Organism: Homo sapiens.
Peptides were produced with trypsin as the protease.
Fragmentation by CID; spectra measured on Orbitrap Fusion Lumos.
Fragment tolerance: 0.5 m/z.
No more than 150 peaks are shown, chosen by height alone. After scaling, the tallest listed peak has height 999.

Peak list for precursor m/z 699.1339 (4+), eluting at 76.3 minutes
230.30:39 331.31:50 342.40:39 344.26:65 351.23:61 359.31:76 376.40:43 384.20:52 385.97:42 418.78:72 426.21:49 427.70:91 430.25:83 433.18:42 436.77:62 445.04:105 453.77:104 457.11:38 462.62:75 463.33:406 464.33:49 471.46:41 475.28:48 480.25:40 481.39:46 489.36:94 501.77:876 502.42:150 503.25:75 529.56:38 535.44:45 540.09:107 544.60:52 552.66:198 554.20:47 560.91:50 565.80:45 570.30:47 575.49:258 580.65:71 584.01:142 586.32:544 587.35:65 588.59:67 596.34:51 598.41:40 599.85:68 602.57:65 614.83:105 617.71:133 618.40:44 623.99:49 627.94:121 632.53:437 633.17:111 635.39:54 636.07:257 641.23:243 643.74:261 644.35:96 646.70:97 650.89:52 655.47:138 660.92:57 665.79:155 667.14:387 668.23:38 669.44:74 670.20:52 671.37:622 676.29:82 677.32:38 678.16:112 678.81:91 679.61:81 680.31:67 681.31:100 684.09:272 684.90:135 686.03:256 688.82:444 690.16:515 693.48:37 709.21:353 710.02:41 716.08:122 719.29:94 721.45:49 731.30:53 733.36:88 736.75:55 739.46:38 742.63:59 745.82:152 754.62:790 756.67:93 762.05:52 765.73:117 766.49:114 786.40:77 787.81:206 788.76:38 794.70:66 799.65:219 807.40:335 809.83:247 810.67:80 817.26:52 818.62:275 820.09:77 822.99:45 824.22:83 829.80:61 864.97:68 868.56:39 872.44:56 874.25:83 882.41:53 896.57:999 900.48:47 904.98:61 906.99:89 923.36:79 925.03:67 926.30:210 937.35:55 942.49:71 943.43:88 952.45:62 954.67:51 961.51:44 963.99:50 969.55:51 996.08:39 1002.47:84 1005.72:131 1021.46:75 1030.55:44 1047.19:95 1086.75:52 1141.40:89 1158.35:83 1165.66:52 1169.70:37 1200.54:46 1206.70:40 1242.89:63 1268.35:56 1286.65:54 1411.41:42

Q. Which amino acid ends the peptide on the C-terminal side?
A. It is lysine (K).

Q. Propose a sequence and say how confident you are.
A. [TMT6plex]-TPQQTSASQQMLNFPDK[TMT6plex]GK[TMT6plex] (confidence 99%)

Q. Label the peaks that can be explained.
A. b1 (331.31), y1 (376.40), y2 (433.18), y5(2+) (501.77), y6(2+) (575.49), y7(2+) (632.53), b10(2+) (643.74), y8(2+) (688.82), b11(2+) (709.21), y9(2+) (754.62), y10(2+) (818.62), b6 (872.44), b14(2+) (896.57), y12(2+) (926.30), b7 (943.43), b8 (1030.55), b10 (1286.65)

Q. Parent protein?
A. SWI/SNF complex subunit SMARCC2 (SMARCC2, Q8TAQ2), residues 548 to 566.